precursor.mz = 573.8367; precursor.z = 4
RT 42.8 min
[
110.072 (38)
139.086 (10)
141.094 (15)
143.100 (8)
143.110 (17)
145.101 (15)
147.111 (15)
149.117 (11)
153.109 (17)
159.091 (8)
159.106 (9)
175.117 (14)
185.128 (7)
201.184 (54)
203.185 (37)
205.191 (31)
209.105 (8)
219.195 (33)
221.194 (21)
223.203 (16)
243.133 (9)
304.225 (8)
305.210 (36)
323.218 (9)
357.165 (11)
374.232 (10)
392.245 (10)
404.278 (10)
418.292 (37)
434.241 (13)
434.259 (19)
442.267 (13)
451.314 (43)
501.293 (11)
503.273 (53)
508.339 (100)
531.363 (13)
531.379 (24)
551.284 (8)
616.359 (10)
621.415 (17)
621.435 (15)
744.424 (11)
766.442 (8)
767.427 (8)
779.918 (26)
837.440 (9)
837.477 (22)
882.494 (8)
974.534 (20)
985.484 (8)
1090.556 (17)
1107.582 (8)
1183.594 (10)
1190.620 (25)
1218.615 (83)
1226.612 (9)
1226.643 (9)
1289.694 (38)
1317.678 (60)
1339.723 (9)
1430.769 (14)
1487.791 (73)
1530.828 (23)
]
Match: (itraq8)-SQEGRPMQVIGALIGK(itraq8) 99%
PTMs: an iTRAQ 8-plex tag on the N-terminus and an iTRAQ 8-plex tag on K16
Chemical formula: C86[13C]14H174N28[15N]2O28S
Calculated monoisotopic mass: 2291.3245 Da
Matched intensity: 44%
Bond coverage: 10 of 15
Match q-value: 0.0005
Source protein: COP9 signalosome complex subunit 6 (COPS6, A0ABI7W8N2)
Organism: Felis catus
Residues whose order the peaks leave open: Q2-M7
Identified fragments: [(305.210, "cleaved tag"), (392.245, "b1"), (451.314, "y1"), (503.273, "b2-NH3"), (508.339, "y2"), (621.415, "y3"), (779.918, "b12^2"), (1090.556, "b7"), (1190.620, "a8"), (1218.615, "b8"), (1289.694, "a9"), (1317.678, "b9"), (1430.769, "b10"), (1487.791, "b11")]

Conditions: The sample material stems from Felis catus. Conditions of this sample: time: 7 days post-infection. Enzymatic digestion was performed using trypsin. Acquired on TripleTOF 5600.